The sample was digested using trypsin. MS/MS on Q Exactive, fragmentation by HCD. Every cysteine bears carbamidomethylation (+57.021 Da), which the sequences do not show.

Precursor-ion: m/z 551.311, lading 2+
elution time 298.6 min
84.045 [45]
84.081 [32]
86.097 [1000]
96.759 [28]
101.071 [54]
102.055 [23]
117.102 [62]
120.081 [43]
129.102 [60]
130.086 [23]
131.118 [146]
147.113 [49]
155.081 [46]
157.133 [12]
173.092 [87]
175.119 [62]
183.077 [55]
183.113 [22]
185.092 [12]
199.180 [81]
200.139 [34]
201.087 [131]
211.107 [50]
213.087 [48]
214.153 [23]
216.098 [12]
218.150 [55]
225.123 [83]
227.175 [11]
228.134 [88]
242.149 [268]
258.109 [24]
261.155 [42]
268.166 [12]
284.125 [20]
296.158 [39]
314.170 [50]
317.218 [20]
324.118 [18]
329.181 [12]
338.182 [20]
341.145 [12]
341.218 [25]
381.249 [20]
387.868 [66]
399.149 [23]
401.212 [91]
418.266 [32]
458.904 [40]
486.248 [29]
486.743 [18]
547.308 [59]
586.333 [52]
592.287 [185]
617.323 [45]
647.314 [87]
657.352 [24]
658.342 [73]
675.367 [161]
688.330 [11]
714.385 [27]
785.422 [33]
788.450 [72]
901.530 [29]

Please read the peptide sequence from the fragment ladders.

Precursor m/z = 551.311, charge = 2+, neutral mass = 1100.607 Da.

Reading from the C-terminal end, the y series starts at water plus a proton (19.018):
y1 147.113: +128.095 = K
y2 218.150: +71.037 = A
y3 317.218: +99.068 = V
y4 418.266: +101.048 = T
y5 547.308: +129.042 = E
y6 675.367: +128.059 = Q
y7 788.450: +113.083 = L/I
y8 901.530: +113.080 = L/I
Last y ion to whole peptide (MH+): 200.08 = maybe A + E; order not shown

b ladder, starting at 1.007 for a proton, read from the N-terminus:
b2 201.087: +200.080 = maybe A + E; order not shown
b3 314.170: +113.083 = L/I

Putting the steps together: <gap 200.080>LLQETVAK. This is not a full sequence. Leu and Ile weigh the same, so both are written L.

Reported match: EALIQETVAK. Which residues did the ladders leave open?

- EA: calculated 200.080, observed 200.080
The whole peptide comes to 1100.608 Da, against 1100.607 measured.

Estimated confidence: 99%
Fragment annotation: 86.097 [imm(L/I)]; 675.367 [y_6]; 201.087 [b_2]; 173.092 [a_2]; 199.180 [LI-CO internal]; 658.342 [y_6-NH3]; 788.450 [y_7]; 129.102 [y_1-H2O]; 547.308 [y_5]; 183.077 [b_2-H2O]; 218.150 [y_2]; 101.071 [imm(Q)]; 314.170 [b_3]; 147.113 [y_1]; 84.045 [imm(E-H2O)]; 296.158 [b_3-H2O]; 200.139 [y_2-H2O]; 418.266 [y_4]; 84.081 [imm(K-NH3)]; 901.530 [y_8]; 258.109 [QE internal]; 657.352 [y_6-H2O]; 102.055 [a_1]; 130.086 [y_1-NH3]; 317.218 [y_3]; 329.181 [y_6-H2O²⁺]; 227.175 [LI internal]
Likely interfering peptide: IQVQPDADAQGKPER/3 at m/z 551.29, with 175.119 [y_1]; 242.149 [b_2]; 341.218 [b_3]; 401.212 [y_3]; 586.333 [y_5]; 714.385 [y_6]; 785.422 [y_7]